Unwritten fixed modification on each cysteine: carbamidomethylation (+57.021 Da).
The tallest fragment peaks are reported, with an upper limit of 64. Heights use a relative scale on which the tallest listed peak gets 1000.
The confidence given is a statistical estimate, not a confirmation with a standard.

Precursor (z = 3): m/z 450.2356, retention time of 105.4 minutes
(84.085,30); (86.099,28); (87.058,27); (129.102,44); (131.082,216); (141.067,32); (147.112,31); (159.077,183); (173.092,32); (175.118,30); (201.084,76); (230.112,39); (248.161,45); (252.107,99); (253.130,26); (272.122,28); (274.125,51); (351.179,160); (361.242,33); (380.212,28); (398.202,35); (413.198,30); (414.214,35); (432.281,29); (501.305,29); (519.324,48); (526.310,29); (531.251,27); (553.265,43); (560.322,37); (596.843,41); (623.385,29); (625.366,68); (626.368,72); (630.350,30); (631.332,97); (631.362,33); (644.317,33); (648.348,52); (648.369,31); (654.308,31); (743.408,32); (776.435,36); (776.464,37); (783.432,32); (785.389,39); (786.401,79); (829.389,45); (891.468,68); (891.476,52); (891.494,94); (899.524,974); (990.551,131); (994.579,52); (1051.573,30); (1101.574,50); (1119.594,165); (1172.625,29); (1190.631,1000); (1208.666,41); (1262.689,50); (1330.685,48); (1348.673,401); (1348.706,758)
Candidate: SAAEVDKESALTK
Confidence: confident
Other possibilities: none in contention
Mods: none
Elemental formula: C56H97N15O23
Backbone bonds with an ion: 12 of 12
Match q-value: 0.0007
From protein: Protein GrpE (grpE, A0AB74KN05)
Protein's organism: Helicobacter pylori
What each peak is:
86.099 → imm(L/I)
129.102 → y1-H2O
131.082 → a2
141.067 → b2-H2O
147.112 → y1
159.077 → b2
230.112 → b3
248.161 → y2
351.179 → b7++
361.242 → y3
380.212 → y7-NH3++
432.281 → y4
501.305 → y5-H2O
519.324 → y5
630.350 → y6-H2O
631.332 → y12++
648.348 → y6
776.464 → y7
891.476 → y8
990.551 → y9
1101.574 → y10-H2O
1119.594 → y10
1172.625 → y11-H2O
1190.631 → y11
1348.706 → p

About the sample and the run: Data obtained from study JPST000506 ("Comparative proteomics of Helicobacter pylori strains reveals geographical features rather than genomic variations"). Bacterial cell lysates digested with trypsin, with phosphopeptide analysis; LC-MS/MS on Q Exactive and TripleTOF 5600 instruments. Recorded for this sample: organism: Helicobacter pylori. Protease: trypsin.